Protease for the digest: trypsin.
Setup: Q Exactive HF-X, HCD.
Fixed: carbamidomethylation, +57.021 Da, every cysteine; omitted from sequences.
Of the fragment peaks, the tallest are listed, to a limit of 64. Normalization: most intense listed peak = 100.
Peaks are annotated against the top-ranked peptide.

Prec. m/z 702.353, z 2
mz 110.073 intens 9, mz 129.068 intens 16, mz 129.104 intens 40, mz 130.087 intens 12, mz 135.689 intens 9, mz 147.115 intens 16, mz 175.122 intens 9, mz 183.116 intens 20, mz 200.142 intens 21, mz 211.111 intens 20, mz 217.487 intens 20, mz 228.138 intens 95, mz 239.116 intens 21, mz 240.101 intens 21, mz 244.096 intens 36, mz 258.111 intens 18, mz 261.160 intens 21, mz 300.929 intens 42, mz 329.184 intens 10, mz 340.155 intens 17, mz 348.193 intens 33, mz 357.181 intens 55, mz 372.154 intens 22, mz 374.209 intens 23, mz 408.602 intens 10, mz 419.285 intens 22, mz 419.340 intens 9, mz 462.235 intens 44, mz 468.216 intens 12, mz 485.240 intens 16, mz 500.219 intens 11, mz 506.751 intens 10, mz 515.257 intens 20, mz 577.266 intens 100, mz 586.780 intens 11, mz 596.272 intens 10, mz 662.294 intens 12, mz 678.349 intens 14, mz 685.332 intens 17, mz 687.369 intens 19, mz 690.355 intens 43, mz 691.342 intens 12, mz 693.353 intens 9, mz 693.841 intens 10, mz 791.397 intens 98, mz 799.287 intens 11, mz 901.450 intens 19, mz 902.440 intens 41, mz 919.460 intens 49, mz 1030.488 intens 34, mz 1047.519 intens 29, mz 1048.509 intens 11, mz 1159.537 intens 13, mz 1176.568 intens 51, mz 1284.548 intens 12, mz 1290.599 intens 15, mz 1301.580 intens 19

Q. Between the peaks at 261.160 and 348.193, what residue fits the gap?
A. Between the peaks lies a gap of 87.033, matching serine (S), for which the residue mass is 87.032.

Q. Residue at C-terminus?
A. That is lysine (K).

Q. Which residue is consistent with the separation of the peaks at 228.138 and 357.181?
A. It works out to 129.043, which fits glutamate (E) (residue mass 129.043).

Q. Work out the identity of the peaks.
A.
m/z 147.115: y1
m/z 261.160: y2
m/z 348.193: y3
m/z 462.235: y4
m/z 577.266: y5
m/z 690.355: y6
m/z 791.397: y7
m/z 919.460: y8
m/z 1047.519: y9
m/z 1176.568: y10
m/z 1290.599: y11
m/z 228.138: b2
m/z 357.181: b3
m/z 485.240: b4
m/z 129.104: y1-H2O
m/z 130.087: y1-NH3
m/z 901.450: y8-H2O
m/z 902.440: y8-NH3
m/z 1030.488: y9-NH3
m/z 515.257: y9-H2O^2+
m/z 1159.537: y10-NH3
m/z 211.111: b2-NH3
m/z 340.155: b3-NH3
m/z 468.216: b4-NH3
m/z 596.272: b5-NH3
m/z 200.142: a2
m/z 329.184: a3
m/z 693.353: precursor-H2O^2+
m/z 693.841: precursor-NH3^2+
m/z 240.101: internal EQ-H2O
m/z 244.096: internal NE
m/z 258.111: internal EQ
m/z 372.154: internal NEQ
m/z 500.219: internal NEQQ

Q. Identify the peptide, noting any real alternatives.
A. INEQQTIDNSNK
Match confidence: 99%

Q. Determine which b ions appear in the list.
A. b2, b3 and b4.

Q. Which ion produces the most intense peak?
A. m/z 577.266 is labelled y5, which refers to the last 5 residues (DNSNK), charge 1+.

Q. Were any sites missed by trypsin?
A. None were missed.

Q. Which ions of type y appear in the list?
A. y1, y2, y3, y4, y5, y6, y7, y8, y9, y10 and y11.